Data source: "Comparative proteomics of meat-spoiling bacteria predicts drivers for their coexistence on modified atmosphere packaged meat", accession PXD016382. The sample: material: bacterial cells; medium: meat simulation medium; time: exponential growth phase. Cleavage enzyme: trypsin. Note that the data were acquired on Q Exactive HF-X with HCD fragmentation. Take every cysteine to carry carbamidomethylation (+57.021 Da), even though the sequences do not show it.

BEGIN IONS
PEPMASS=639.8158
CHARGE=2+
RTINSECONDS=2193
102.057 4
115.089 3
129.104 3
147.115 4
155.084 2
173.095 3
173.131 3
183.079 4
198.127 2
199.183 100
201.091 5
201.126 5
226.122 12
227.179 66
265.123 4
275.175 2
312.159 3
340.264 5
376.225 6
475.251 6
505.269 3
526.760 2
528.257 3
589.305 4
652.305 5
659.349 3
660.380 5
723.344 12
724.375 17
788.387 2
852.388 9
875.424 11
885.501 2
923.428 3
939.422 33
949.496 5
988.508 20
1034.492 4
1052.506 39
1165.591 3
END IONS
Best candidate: EAEPQPVSM[Oxidation]FK
Confidence: fairly confident
Runners-up: none close
Formula: C56H87N13O19S
Theoretical neutral mass: 1277.5962 Da
Backbone bonds with an ion: 6 of 10
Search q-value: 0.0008
Precursor neutral mass: 1277.617 Da
Fragment matches: 102.057 [a1], 129.104 [y1-18], 147.115 [y1], 173.095 [a2], 183.079 [b2-18], 201.091 [b2], 475.251 [y8^2], 528.257 [y4], 652.305 [b6], 660.380 [y6-64], 724.375 [y6], 885.501 [y8-64], 949.496 [y8]